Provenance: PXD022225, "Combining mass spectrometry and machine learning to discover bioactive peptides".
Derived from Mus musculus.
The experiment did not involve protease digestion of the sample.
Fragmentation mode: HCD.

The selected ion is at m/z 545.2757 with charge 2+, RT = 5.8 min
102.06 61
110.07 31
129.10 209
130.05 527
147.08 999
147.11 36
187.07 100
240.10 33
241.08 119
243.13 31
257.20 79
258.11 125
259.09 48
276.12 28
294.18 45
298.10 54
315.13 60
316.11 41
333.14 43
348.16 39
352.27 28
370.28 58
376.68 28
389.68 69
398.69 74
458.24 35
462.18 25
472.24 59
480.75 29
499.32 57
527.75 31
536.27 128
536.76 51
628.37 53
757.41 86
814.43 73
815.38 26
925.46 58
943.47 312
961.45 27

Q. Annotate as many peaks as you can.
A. Imm-E 102.06, y1-NH3 130.05, y1 147.08, EG internal 187.07, LE internal 243.13, b2 257.20, y2-H2O 258.11, y2-NH3 259.09, y2 276.12, y3-H2O 315.13, y3-NH3 316.11, y3 333.14, b3-H2O 352.27, b3 370.28, y4 462.18, b8^2+ 472.24, b4 499.32, precursor-H2O^2+ 536.27, precursor-NH3^2+ 536.76, b5 628.37, b6 757.41, b7 814.43, b8-H2O 925.46, b8 943.47, y8 961.45

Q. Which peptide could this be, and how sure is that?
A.
  KKLEEEGEQ, 99%

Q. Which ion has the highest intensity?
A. Ion y1 is the peak at m/z 147.08: the last residue (Q), charge 1+.

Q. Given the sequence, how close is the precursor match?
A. The m/z should be 545.2748 in theory, so the error is +1.7 ppm.

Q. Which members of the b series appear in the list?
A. b2, b3, b4, b5, b6, b7 and b8.